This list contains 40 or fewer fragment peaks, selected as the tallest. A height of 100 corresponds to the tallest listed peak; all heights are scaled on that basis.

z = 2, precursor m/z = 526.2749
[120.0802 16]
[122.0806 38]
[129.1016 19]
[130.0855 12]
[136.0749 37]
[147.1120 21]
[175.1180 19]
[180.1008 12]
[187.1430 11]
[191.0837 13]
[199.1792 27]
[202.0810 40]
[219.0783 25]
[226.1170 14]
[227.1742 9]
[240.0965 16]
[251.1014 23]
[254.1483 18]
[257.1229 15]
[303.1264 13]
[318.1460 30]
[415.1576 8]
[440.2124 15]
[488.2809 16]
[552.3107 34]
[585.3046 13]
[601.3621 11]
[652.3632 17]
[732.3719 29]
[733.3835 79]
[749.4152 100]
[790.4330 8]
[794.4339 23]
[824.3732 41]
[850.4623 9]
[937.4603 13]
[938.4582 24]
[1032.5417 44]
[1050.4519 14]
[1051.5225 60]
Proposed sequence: SNTPSGFTLK (90%)
Molecular formula: C46H74N12O16
Calculated monoisotopic mass: 1050.5346 Da
Error: +0.6 ppm
Bonds covered: 4 of 9
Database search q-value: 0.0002
Residues the ladder does not order: S1-N2, S5-L9
Fragment assignments: y7 = 749.42, b2 = 202.08, y1 = 147.11, y1-H2O = 129.10, y6 = 652.36, immonium F = 120.08, b3 = 303.13, y1-NH3 = 130.09, y8 = 850.46

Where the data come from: Sample from Arabidopsis thaliana. Sample details: strain: Col-0; extract: anti-YFP co-immunoprecipitate. The protease used was trypsin. Instrument used: Q Exactive. Processing: isotope clusters collapsed and converted to charge 1; other peaks left as measured.